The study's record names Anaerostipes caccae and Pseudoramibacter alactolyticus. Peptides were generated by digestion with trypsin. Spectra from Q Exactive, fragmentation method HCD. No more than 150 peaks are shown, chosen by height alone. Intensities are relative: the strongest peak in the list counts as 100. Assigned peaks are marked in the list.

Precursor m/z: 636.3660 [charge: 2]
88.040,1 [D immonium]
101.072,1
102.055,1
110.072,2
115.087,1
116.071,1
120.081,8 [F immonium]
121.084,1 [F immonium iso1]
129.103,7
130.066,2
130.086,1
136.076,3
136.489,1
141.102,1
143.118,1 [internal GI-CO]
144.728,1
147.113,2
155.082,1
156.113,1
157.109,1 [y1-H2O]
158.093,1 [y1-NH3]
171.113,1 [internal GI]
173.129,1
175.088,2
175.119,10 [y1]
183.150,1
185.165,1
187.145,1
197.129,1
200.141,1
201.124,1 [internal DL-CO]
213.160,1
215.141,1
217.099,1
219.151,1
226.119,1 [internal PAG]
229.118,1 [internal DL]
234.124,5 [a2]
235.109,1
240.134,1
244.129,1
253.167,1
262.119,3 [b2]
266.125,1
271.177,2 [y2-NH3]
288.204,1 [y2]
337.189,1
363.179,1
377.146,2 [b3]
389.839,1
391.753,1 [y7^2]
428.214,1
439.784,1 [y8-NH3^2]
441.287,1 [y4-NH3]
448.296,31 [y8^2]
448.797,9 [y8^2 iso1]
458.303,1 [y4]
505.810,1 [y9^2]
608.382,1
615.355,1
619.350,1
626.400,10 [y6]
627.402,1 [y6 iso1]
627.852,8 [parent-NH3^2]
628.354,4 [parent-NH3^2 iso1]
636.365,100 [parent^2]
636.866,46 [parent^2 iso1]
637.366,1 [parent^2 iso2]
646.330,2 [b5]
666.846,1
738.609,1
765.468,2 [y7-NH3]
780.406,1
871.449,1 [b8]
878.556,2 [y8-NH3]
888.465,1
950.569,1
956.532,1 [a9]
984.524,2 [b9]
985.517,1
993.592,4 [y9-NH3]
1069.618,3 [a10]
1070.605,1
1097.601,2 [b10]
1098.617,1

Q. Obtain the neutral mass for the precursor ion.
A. In daltons, 1270.717, from (m/z − 1.00728) × 2.

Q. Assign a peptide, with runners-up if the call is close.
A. NFDLRPAGIIR
Posterior probability: 99%

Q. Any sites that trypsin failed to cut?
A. Missed cleavages: none.

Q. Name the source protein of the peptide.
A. S-adenosylmethionine synthase (metK, B0MHW8, Anaerostipes caccae), residues 355 to 365.

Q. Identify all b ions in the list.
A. b2, b3, b5, b8, b9 and b10.

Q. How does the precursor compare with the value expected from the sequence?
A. Against the calculated m/z of 636.3646, the error is +2.2 ppm.